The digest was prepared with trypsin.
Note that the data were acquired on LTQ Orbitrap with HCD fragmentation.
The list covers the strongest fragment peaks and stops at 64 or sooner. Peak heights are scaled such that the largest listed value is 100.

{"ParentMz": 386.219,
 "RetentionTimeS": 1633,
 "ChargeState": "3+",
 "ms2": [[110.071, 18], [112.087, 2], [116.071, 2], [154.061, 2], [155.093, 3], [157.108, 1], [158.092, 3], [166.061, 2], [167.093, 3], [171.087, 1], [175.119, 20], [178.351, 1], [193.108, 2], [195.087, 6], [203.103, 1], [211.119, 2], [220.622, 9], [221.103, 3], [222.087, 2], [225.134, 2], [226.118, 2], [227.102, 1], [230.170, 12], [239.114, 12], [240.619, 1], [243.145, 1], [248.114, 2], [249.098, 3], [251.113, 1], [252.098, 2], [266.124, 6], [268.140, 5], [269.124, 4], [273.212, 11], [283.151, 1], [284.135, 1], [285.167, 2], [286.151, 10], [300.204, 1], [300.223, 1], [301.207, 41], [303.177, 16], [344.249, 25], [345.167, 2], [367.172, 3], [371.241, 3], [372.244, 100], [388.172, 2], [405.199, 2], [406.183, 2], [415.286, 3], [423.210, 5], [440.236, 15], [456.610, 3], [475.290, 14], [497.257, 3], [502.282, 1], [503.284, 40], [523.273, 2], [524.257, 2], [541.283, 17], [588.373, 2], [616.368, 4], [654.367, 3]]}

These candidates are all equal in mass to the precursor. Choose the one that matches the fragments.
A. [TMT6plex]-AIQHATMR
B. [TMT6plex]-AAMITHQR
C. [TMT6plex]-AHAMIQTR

B ([TMT6plex]-AAMITHQR).

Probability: 0.99
Fragment assignments: b2 (372.244), b1 (301.207), b3 (503.284), a2 (344.249), y1 (175.119), imm. H (110.071), y4 (541.283), y2 (303.177), y3 (440.236), a3 (475.290), int. TH (239.114), tag ion (230.170), a1 (273.212), y2-NH3 (286.151), y3²⁺ (220.622), int. HQ (266.124), y3-NH3 (423.210), b4 (616.368), int. TH-H2O (221.103), y5 (654.367), int. THQ (367.172), y1-NH3 (158.092), y4-NH3 (524.257), a4 (588.373), y4-H2O (523.273), y2-H2O (285.167), int. TH-CO (211.119), imm. R-NH3 (112.087), y1-H2O (157.108)